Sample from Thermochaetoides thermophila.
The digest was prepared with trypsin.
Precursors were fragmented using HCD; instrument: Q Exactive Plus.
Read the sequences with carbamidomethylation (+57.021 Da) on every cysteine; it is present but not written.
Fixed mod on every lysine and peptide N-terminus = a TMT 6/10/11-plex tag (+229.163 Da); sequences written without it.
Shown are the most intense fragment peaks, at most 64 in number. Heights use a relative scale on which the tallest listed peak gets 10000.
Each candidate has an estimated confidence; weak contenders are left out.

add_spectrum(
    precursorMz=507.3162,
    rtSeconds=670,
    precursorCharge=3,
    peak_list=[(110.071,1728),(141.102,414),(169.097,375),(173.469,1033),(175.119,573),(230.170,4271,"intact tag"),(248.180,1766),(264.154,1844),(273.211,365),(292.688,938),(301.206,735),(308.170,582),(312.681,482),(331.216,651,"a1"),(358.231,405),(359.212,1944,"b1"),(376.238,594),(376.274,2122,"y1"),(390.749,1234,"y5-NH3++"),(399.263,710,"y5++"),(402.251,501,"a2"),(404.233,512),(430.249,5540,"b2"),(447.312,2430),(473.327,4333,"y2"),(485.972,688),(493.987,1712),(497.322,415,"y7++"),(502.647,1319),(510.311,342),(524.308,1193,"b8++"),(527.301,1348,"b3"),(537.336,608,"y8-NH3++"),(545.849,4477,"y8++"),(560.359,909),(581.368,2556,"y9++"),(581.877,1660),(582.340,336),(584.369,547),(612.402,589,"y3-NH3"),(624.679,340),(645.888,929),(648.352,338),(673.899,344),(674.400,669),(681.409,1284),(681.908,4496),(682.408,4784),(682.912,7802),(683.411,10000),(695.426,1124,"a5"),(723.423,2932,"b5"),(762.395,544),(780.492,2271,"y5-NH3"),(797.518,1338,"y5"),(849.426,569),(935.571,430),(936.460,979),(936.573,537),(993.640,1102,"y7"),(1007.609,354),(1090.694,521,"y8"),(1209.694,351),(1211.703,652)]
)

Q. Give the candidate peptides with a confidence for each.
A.
- EAPPVPARPK (0.99)

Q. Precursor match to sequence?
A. Error -1.3 ppm vs. calculated m/z 507.3169.

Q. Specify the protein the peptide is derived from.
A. Putative inositol polyphosphate protein (CTHT_0061260, G0SF95, Chaetomium thermophilum), residues 98 to 107.

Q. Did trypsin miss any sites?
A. Missed cleavages: none.